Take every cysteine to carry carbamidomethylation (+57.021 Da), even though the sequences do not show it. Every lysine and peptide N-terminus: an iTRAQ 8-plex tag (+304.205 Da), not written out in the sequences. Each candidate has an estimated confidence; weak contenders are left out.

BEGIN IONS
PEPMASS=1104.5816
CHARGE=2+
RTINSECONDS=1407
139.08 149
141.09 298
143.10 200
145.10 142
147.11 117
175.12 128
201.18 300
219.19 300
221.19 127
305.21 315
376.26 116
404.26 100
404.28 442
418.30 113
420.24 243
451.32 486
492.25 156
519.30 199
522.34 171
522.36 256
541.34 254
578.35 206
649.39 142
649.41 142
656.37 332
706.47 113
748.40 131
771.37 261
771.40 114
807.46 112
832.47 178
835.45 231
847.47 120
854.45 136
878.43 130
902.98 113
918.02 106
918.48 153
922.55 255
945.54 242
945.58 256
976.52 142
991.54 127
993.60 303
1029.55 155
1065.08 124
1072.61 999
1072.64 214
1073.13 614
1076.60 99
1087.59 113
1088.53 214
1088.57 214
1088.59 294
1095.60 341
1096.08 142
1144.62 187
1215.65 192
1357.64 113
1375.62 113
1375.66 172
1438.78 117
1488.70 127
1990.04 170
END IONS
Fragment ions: 451.32 y1; 522.36 y2; 706.47 y4; 922.55 y6; 993.60 y7; 902.98 y14++; 404.28 b1; 541.34 b2; 656.37 b3; 771.40 b4; 1215.65 b8; 1095.60 p-H2O++; 1096.08 p-NH3++
Peptide call: VHDDM(ox)LLAASEALAK (99%)
Elemental formula: C82[13C]14H162N24[15N]2O30S
Theoretical neutral mass: 2207.2081 Da
Error: -26.9 ppm
Matched intensity: 25%
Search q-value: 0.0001
Residues whose order the peaks leave open: M5-A8, S10-E11, A12-L13

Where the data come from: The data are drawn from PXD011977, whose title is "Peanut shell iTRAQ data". Sample source (organism): Arachis hypogaea. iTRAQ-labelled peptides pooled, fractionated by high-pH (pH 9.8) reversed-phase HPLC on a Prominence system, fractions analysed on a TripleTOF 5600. Proteins were cut into peptides with trypsin. Spectra were acquired on TripleTOF 5600.